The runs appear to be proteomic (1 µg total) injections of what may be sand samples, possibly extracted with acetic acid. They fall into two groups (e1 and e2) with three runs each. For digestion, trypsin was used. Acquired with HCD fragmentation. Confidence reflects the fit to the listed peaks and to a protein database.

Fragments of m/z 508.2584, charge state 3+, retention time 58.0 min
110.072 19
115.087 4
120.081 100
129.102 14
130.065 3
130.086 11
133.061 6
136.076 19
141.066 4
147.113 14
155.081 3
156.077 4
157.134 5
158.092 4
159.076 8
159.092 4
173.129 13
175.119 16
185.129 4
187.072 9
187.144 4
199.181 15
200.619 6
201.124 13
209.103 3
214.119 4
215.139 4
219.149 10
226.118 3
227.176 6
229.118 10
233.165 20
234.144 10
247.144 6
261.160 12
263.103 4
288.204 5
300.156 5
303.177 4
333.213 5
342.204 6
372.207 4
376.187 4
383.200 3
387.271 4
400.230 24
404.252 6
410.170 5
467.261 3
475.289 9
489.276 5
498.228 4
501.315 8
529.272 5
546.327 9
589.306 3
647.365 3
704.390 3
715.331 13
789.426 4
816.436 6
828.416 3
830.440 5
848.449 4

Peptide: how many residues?
Length: 14 residues.

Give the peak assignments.
175.119  y1 +R
303.177  y3 +AG
400.230  y4 +P
200.619  y4^2+
529.272  y5 +E
715.331  y7 +GE
828.416  y8 +I
247.144  b2 +VF
158.092  y1-NH3
383.200  y4-NH3
219.149  a2
226.118  internal PAG
300.156  internal IGE
410.170  internal FFD
120.081  Imm-F

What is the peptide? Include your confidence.
  VFFDVSIGEEPAGR, 99%
Probably mixed in: FLIDLASGGTAAAVSK (3+), giving y1 147.113, y2 234.144, b2 261.160, y3 333.213, y4 404.252, y5 475.289, y6 546.327, y8 704.390, y10 848.449